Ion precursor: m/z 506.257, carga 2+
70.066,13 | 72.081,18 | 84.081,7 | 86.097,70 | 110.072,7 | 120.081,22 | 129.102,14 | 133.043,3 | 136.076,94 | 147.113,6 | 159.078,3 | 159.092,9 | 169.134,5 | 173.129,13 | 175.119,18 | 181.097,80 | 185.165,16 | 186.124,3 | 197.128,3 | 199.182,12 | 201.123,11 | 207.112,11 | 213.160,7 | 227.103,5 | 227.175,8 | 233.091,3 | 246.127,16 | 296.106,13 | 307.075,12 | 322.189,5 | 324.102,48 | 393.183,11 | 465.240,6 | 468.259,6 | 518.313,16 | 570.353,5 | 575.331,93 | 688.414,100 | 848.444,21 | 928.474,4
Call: YC(cam)IGPVFR
ID confidence: near certain
Modifications: carbamidomethylation on C2
Elemental formula: C47H70N12O11S
Calculated monoisotopic mass: 1010.5008 Da
Protein match: Aspartate--tRNA ligase, cytoplasmic (BJF96_g3800, A0A2J8C7E0)
Position in protein: 346-353
Observed mass: 1010.499 Da
Stretches of unproven order: P5-V6
Identified fragments: 688.41 [y6]; 136.08 [imm(Y)]; 575.33 [y5]; 86.10 [imm(L/I)]; 324.10 [b2]; 120.08 [imm(F)]; 848.44 [y7]; 175.12 [y1]; 72.08 [imm(V)]; 518.31 [y4]; 70.07 [imm(P)]; 296.11 [a2]; 322.19 [y2]; 169.13 [PV-CO internal]; 133.04 [imm(C(cam))]; 197.13 [PV internal]

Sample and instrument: Sampled organism(s): Verticillium dahliae JR2. Sample conditions: strain: JR2; material: mycelium; medium: simulated xylem medium; time: 2 days; extract: GFP pull-down eluate. Protease used: trypsin. The spectra were recorded on Q Exactive HF. Note that fragments of known charge are reported as if singly charged.